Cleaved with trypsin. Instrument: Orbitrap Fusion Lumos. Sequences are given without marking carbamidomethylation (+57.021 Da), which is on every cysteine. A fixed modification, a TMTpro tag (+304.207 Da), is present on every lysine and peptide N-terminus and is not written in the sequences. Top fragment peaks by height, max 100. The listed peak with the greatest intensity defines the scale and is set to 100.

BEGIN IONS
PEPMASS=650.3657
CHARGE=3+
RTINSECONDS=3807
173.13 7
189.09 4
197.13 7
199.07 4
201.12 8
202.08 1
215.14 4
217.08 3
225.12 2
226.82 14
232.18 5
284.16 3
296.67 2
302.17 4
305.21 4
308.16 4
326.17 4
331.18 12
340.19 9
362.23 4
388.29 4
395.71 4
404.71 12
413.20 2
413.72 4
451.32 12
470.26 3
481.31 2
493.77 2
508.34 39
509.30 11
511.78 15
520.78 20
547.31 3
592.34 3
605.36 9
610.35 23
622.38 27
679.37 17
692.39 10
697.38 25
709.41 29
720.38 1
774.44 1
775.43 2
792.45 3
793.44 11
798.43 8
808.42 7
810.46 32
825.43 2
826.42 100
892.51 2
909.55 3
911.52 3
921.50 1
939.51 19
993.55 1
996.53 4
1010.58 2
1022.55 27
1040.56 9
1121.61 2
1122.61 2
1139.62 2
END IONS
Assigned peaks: 173.13: int. TV-28 | 189.09: int. TS | 197.13: int. IT-18 | 199.07: int. SE-18 | 201.12: int. TV | 202.08: int. SN | 215.14: int. IT | 217.08: int. SE | 284.16: int. TVT-18 | 302.17: int. TVT | 305.21: tag ion | 362.23: b1 | 451.32: y1 | 481.31: a2 | 508.34: y2 | 509.30: b2 | 592.34: b3-18 | 605.36: y3-17 | 610.35: b3 | 622.38: y3 | 679.37: b4-18 | 692.39: y4-17 | 697.38: b4 | 709.41: y4 | 792.45: y5-18 | 793.44: y5-17 | 798.43: a5 | 808.42: b5-18 | 810.46: y5 | 826.42: b5 | 892.51: y6-17 | 911.52: a6 | 921.50: b6-18 | 939.51: b6 | 993.55: y7-17 | 1010.58: y7 | 1022.55: b7-18 | 1040.56: b7 | 1121.61: b8-18 | 1122.61: b8-18 13C | 1139.62: b8
Match: GFTSEITVTSNGK (99%)
Bonds covered: 12 of 12
Order not shown by the fragments: none